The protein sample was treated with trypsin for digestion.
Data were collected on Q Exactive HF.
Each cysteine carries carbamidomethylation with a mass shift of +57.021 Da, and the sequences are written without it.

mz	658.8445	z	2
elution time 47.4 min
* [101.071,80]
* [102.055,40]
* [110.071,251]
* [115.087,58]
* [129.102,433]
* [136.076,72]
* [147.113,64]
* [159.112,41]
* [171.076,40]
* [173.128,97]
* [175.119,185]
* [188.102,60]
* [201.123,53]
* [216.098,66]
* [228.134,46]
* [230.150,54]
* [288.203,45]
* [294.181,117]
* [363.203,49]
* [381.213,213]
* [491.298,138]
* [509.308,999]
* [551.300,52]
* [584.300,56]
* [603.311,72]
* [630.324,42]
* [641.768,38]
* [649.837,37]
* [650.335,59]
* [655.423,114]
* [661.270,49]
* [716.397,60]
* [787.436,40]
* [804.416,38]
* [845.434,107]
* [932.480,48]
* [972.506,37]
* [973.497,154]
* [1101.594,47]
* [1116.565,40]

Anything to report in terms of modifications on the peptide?
Yes: deamidation on N10.

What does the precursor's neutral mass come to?
By the relation M = (m/z − 1.00728) × 2, M is 1315.674 Da.

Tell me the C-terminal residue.
R, arginine.

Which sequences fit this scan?
NTKQEIAEIN(deam)R, probability 95%

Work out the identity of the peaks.
y1: 175.119
y5: 603.311
y6: 716.397
y7: 845.434
y8: 973.497
y9: 1101.594
y9(2+): 551.300
b2: 216.098
a2: 188.102
prec-H2O(2+): 649.837
prec-NH3(2+): 650.335
immonium Q: 101.071
immonium E: 102.055

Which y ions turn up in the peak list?
y1, y5, y6, y7, y8 and y9.

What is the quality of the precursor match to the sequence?
With a calculated m/z of 658.8439, the error comes to +1.0 ppm.